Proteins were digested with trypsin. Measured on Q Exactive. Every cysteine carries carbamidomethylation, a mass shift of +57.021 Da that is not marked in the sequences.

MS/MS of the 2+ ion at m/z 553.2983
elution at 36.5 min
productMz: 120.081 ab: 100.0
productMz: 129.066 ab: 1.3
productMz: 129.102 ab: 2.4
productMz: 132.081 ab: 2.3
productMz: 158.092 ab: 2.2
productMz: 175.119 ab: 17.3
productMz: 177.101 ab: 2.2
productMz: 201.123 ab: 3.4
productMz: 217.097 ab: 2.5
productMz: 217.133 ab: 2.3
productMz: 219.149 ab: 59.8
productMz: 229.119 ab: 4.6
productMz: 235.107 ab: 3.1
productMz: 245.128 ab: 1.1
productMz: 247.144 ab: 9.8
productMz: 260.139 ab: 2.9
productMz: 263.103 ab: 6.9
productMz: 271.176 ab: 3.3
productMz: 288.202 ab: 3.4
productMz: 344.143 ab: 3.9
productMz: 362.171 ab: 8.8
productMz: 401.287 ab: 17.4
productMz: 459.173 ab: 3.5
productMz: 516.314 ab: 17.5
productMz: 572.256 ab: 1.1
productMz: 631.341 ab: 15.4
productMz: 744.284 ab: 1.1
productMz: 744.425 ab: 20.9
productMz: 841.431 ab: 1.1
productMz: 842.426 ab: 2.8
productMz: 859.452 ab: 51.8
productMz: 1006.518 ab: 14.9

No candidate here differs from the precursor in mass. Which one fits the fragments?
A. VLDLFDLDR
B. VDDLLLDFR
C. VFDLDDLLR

It's C: VFDLDDLLR.

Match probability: 99%
Fragment annotation: 120.081 immonium F; 219.149 a2; 859.452 y7; 744.425 y6; 516.314 y4; 401.287 y3; 175.119 y1; 631.341 y5; 1006.518 y8; 247.144 b2; 362.171 b3; 263.103 internal FD; 229.119 internal DL; 344.143 internal DLD; 459.173 internal DLDD; 201.123 internal DL-CO; 288.202 y2; 271.176 y2-NH3; 235.107 internal FD-CO; 842.426 y7-NH3; 158.092 y1-NH3